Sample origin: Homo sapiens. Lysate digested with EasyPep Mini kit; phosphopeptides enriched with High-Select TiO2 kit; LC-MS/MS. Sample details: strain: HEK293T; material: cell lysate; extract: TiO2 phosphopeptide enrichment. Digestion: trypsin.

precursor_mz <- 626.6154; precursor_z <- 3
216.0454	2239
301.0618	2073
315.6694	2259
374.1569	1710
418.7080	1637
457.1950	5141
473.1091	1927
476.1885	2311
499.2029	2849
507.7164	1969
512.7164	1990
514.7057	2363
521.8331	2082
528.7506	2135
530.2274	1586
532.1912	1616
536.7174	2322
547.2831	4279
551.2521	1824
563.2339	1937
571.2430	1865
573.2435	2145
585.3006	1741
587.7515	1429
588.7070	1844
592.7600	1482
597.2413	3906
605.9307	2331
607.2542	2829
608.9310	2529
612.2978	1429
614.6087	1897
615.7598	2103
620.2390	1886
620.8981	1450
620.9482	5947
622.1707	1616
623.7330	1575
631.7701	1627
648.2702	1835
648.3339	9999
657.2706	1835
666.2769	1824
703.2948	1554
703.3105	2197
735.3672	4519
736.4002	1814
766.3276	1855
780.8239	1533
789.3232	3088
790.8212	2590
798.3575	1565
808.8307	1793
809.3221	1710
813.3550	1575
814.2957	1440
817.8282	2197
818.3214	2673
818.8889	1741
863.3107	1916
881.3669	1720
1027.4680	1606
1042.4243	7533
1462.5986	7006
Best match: VY(+79.97)RIEGDETSTEAATR
Probability correct: 0.99
Chemical formula: C74H121N22O33P
Theoretical neutral mass: 1876.8204 Da
Backbone bonds with an ion: 9 of 15
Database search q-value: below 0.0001
Protein: DNA-directed RNA polymerases I, II, and III subunit RPABC3 (POLR2H, P52434)
Protein positions: 96-111
Protein's organism: Homo sapiens
Order not shown by the fragments: V1-R3, E5-G6, E12-A13, A14-R16
Assignments: 547.2831 -> y5, 648.3339 -> y6, 735.3672 -> y7, 418.7080 -> y8²⁺, 499.2029 -> b3, 612.2978 -> b4, 798.3575 -> b6, 457.1950 -> b7²⁺, 1042.4243 -> b8, 615.7598 -> b10²⁺, 666.2769 -> b11²⁺, 766.3276 -> b13²⁺, 315.6694 -> y6-H2O²⁺, 881.3669 -> y15-NH3²⁺, 512.7164 -> b8-H2O²⁺, 563.2339 -> b9-H2O²⁺, 607.2542 -> b10-NH3²⁺, 657.2706 -> b11-H2O²⁺, 620.9482 -> precursor-NH3³⁺